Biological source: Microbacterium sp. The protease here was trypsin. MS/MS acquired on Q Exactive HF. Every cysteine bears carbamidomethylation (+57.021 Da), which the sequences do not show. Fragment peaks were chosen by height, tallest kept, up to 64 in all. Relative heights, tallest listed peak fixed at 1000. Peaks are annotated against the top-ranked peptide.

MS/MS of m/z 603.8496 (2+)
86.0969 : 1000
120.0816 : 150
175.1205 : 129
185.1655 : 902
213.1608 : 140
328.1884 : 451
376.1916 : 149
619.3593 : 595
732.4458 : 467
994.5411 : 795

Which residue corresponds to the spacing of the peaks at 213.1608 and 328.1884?
gap=115.0276; residue=aspartate (D); residue mass=115.0269

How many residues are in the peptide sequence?
Residue count: 10.

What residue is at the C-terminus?
The residue is arginine (R).

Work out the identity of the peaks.
y1	175.1205
y5	619.3593
y6	732.4458
y8	994.5411
b2	213.1608
b3	328.1884
a2	185.1655
immonium L/I	86.0969
immonium F	120.0816

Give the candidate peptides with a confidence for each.
VLDFILSMLR (confidence 0.99)

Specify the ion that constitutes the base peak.
The signal at m/z 86.0969 corresponds to immonium L/I, namely the immonium ion of leucine or isoleucine.

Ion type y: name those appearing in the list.
y1, y5, y6 and y8.